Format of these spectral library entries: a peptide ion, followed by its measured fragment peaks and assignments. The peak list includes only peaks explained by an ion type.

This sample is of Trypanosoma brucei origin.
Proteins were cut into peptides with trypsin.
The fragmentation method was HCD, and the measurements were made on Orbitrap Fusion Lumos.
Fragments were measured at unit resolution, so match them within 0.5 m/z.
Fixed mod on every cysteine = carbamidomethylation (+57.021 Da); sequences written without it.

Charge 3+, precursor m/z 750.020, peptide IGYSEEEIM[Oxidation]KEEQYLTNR
1) 171.14; 0.39 [b(2)]
2) 175.18; 0.24 [y(1)]
3) 289.25; 0.26 [y(2)]
4) 390.25; 0.60 [y(3)]
5) 503.39; 0.56 [y(4)]
6) 664.41; 0.25 [y(10)^2]
7) 666.46; 0.62 [y(5)]
8) 667.44; 0.27 [y(5) isotope]
9) 720.95; 0.27 [y(11)^2]
10) 785.62; 0.29 [y(12)^2]
11) 794.53; 0.50 [y(6)]
12) 850.14; 0.33 [y(13)^2]
13) 914.72; 0.30 [y(14)^2]
14) 923.57; 0.60 [y(7)]
15) 924.60; 0.27 [y(7) isotope]
16) 958.20; 0.76 [y(15)^2]
17) 1039.76; 0.27 [y(16)^2]
18) 1052.61; 0.83 [y(8)]
19) 1053.59; 0.39 [y(8) isotope]
20) 1068.31; 1.00 [y(17)^2]
21) 1180.69; 0.58 [y(9)]
22) 1181.66; 0.36 [y(9) isotope]
23) 1327.74; 0.29 [y(10)]
Match probability: 99%